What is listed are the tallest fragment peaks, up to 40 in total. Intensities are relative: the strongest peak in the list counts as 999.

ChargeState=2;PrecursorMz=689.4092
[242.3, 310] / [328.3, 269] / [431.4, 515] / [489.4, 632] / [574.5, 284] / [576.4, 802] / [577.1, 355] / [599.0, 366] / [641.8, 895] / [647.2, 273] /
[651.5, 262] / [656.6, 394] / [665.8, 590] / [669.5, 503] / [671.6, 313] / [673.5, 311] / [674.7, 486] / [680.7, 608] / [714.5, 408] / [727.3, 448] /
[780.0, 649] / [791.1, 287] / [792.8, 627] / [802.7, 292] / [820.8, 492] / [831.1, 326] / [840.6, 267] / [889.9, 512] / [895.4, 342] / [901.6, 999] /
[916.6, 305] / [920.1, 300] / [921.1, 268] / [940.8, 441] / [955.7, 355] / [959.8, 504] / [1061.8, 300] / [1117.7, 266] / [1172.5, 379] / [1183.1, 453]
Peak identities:
489.4,y4
802.7,y7
901.6,y8
576.4,b5 or y10^2
680.7,precursor-H2O^2
Call: ILHLVTLVANER (fairly high, 90%)
Modified residues: none
Calculated mass: 1376.8140 Da
Precursor mass error: -7.4 ppm
Backbone bonds with an ion: 3 of 11
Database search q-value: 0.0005
From protein: Carbon monoxide dehydrogenase (cooS, A0A4P9CC47)
Observed mass: 1376.804 Da

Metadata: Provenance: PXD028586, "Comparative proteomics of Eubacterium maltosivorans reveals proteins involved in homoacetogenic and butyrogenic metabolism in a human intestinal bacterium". Sample origin: Eubacterium maltosivorans. Sample conditions: material: cells; time: late exponential phase. Digestion protease: trypsin. Data were collected with CID fragmentation on LTQ Orbitrap. The fragment scans are low resolution (about ±0.5 m/z).